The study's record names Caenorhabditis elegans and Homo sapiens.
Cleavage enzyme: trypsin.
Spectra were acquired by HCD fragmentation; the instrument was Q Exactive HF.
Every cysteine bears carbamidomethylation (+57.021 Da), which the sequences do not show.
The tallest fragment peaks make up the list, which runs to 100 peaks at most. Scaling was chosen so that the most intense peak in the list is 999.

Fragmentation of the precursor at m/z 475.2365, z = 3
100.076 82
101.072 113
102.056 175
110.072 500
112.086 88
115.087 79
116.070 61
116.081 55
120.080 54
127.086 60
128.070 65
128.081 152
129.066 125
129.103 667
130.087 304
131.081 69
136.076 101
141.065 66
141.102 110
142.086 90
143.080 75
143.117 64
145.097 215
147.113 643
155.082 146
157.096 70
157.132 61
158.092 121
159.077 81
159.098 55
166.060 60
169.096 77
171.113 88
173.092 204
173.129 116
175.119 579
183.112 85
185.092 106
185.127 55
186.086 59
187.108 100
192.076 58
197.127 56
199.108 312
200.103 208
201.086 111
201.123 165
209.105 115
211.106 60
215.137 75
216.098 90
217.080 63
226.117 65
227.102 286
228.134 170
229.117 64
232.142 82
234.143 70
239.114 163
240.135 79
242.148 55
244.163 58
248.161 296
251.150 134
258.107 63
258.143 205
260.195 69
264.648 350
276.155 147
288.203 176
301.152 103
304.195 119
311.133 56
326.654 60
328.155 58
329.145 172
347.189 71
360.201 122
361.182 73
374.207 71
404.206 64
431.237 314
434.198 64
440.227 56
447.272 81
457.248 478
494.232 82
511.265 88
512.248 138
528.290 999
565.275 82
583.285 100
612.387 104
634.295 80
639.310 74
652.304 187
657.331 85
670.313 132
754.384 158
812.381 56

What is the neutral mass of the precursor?
Multiplying (m/z − 1.00728) by 3 gives a neutral mass of 1422.688 Da.

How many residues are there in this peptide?
Peptide length = 14 residues.

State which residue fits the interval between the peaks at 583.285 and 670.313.
They sit 87.028 apart, and that matches serine (S) (residue mass 87.032).

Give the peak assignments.
528.290 y5
175.119 y1
110.072 imm(H)
264.648 y5 2+
431.237 y4
652.304 b7-H2O
102.056 imm(E)
239.114 b2
754.384 y7
512.248 b5
670.313 b7
360.201 y3
158.092 y1-NH3
101.072 imm(Q)
583.285 b6
112.086 imm(R-NH3)
511.265 y5-NH3
657.331 y6
565.275 b6-H2O
494.232 b5-H2O
226.117 internal-PAG
326.654 b7-H2O 2+

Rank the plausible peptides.
HTTTAASPEPAGQR [99%]

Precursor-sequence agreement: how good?
Using the theoretical m/z of 475.2357, one obtains an error of +1.8 ppm.

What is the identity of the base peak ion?
It is y5 at m/z 528.290: the last 5 residues (PAGQR), charge 1+.

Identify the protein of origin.
Calcium-transporting ATPase (mca-3, O76832, Caenorhabditis elegans), residues 1120 to 1133.